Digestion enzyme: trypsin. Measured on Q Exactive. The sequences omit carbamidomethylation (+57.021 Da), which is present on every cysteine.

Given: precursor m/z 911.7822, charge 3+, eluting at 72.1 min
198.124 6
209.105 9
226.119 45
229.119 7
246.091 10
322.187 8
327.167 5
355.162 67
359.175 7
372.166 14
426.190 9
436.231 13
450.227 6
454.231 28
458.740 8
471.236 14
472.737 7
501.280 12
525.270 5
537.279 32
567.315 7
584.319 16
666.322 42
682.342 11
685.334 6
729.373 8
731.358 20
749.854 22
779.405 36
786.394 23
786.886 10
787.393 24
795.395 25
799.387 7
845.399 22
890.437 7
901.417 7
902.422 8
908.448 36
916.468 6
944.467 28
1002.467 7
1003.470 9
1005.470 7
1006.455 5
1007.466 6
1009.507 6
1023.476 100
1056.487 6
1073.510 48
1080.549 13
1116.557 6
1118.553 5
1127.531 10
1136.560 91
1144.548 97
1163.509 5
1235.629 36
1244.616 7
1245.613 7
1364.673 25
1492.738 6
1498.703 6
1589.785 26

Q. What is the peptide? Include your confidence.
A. AHYVLM(ox)NVEAPQEVIDELETNFR
Posterior probability: 99%
Not ruled out: none found

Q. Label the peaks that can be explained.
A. internal PQ-CO (198.124), b2 (209.105), internal PQ (226.119), internal VE (229.119), y2 (322.187), internal PQE (355.162), b3 (372.166), y3 (436.231), internal PQEV (454.231), b4 (471.236), b8^2+ (472.737), y4 (537.279), internal PQEVI (567.315), b5 (584.319), y5 (666.322), internal PQEVID (682.342), b12^2+ (685.334), b6 (731.358), b13^2+ (749.854), y6 (779.405), y13-H2O^2+ (786.394), y13-NH3^2+ (786.886), y13^2+ (795.395), b14^2+ (799.387), b7 (845.399), y7-H2O (890.437), y7 (908.448), a8 (916.468), b8 (944.467), y8-H2O (1005.470), y8-NH3 (1006.455), y8-NH3 M+1 (1007.466), b9-CH4SO (1009.507), y8 (1023.476), b9-NH3 (1056.487), b9 (1073.510), b10-CH4SO (1080.549), a10 (1116.557), y9-H2O (1118.553), b10-NH3 (1127.531), y9 (1136.560), b10 (1144.548), y10 (1235.629), y11 (1364.673), y12 (1492.738), b13 (1498.703), y13 (1589.785)
Likely also present: NMITGAAQMDGAILVVAATDGPMPQTR (3+), giving b2 (246.091), b3 (359.175), y4 (501.280), y6 (729.373), y8 (901.417), y9 (1002.467)